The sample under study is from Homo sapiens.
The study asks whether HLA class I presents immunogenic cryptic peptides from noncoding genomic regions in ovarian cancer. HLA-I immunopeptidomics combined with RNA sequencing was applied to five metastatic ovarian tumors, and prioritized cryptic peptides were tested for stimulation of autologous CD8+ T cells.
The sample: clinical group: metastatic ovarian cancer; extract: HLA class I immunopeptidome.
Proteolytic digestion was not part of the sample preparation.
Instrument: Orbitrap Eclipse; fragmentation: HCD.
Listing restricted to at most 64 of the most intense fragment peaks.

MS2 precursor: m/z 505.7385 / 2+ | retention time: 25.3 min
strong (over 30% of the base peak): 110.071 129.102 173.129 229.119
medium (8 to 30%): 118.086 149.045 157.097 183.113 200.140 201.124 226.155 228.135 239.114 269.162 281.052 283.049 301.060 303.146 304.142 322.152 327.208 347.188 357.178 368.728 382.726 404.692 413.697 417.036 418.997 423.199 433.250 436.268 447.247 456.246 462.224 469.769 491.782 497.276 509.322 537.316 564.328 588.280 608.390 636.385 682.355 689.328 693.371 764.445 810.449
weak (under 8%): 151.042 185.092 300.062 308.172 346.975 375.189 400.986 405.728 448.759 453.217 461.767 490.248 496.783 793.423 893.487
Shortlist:
  SPHTPSTHF, very high
PTMs: none; Elemental formula: C45H63N13O14; Error: +0.7 ppm; Bond coverage: 5 of 8; Observed mass: 1009.462 Da
Ions assigned: 110.071 Imm-H | 157.097 a2 | 185.092 b2 | 303.146 y2 | 322.152 b3 | 404.692 y7-H2O 2+ | 413.697 y7 2+ | 423.199 b4 | 453.217 y8-H2O 2+ | 462.224 y8 2+ | 588.280 y5 | 689.328 y6
Likely co-fragmented peptide: SLKAHVQEV [z=2] - 118.086 y1 | 201.124 b2 | 375.189 y3 | 537.316 b5 | 636.385 b6 | 682.355 y6 | 764.445 b7 | 810.449 y7 | 893.487 b8